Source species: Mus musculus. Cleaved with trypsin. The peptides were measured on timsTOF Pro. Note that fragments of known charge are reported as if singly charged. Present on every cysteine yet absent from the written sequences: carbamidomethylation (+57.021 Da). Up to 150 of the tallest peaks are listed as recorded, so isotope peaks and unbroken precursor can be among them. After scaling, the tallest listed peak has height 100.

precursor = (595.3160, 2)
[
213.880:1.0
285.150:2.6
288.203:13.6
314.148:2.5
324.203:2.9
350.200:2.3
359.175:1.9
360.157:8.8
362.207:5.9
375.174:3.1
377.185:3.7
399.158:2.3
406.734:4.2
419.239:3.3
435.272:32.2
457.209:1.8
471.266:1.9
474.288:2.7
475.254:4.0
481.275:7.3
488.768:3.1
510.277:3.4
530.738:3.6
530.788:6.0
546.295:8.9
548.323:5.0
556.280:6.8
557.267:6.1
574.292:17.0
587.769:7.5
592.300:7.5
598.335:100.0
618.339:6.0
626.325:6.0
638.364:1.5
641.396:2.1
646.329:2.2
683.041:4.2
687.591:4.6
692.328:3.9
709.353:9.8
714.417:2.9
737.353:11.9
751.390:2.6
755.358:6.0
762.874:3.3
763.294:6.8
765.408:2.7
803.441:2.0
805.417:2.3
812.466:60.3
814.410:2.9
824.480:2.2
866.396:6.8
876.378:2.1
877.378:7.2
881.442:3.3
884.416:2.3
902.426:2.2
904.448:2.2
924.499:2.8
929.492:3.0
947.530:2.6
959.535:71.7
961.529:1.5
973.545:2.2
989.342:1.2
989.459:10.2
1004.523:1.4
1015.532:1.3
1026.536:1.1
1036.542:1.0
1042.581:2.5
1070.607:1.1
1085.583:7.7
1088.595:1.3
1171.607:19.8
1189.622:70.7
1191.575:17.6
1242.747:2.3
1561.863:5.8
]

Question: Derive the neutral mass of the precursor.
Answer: 1188.617 Da, i.e. (m/z − 1.00728) × 2.

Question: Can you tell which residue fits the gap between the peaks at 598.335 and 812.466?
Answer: That is a gap of 214.131, so it matches lysine (K) with hydroxyisobutyrylation (residue mass 214.132).

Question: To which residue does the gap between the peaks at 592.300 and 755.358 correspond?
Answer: The gap amounts to 163.058; the matching residue is tyrosine (Y) at residue mass 163.063.

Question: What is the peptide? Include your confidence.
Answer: ETFK[+86.0368]YFLR
Confidence in the match: 0.90

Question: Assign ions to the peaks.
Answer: y2 at 288.203, b3-H2O at 360.157, FK[+86.0368] internal at 362.207, y5^2 at 406.734, y3 at 435.272, y7^2 at 530.788, b4-H2O at 574.292, b4 at 592.300, y4 at 598.335, b5-H2O at 737.353, b5 at 755.358, y5 at 812.466, b6-H2O at 884.416, b6 at 902.426, y6 at 959.535, b7 at 1015.532, y7-H2O at 1042.581, parent at 1189.622

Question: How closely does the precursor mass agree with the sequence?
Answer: The error is -0.4 ppm, given a calculated m/z of 595.3162.

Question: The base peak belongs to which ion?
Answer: That's y4 at m/z 598.335, in other words the last 4 residues (YFLR), charge 1+.